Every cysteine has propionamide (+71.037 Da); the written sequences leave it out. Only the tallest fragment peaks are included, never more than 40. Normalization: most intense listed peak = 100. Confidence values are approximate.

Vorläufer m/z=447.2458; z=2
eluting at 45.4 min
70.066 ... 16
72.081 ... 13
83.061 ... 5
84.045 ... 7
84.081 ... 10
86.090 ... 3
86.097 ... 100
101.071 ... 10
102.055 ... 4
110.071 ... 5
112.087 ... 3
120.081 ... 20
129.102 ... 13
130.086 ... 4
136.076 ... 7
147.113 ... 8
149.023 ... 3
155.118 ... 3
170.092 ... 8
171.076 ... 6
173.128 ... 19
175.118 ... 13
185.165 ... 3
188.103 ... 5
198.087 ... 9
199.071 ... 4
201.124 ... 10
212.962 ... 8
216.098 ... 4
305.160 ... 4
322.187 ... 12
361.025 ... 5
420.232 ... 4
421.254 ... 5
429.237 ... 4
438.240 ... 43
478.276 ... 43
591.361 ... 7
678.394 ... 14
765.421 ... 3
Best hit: QSSLGVFR
Confidence in the match: high
Next best: -
Formula: C39H64N12O12 | Monoisotopic mass: 892.4767 Da | Precursor error: +0.4 ppm | Share of listed intensity explained: 74% | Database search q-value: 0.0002 | Protein match: Small ribosomal subunit protein mS29 (DAP3, P82922) | Protein positions: 249-256 | Neutral mass: 892.477 Da | Order not fixed by the main ion series: none
Fragment ions: 86.10 -> imm. L/I, 438.24 -> prec-H2O(2+), 478.28 -> y4, 120.08 -> imm. F, 173.13 -> int SL-CO, 678.39 -> y6, 175.12 -> y1, 72.08 -> imm. V, 322.19 -> y2, 201.12 -> int SL, 101.07 -> a1, 198.09 -> b2-H2O, 591.36 -> y5, 84.05 -> imm. Q-NH3, 421.25 -> y3, 188.10 -> a2, 216.10 -> b2, 305.16 -> y2-NH3, 199.07 -> b2-NH3, 765.42 -> y7, 112.09 -> imm. R-NH3

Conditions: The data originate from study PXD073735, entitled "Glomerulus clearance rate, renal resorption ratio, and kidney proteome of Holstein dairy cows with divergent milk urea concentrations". The sample analysed here came from Bos taurus. Conditions of this sample: strain: German Holstein; material: kidney cortex and medulla; medium: total mixed ration, 15% crude protein. The digesting enzyme was trypsin. Which instrument? Q Exactive HF.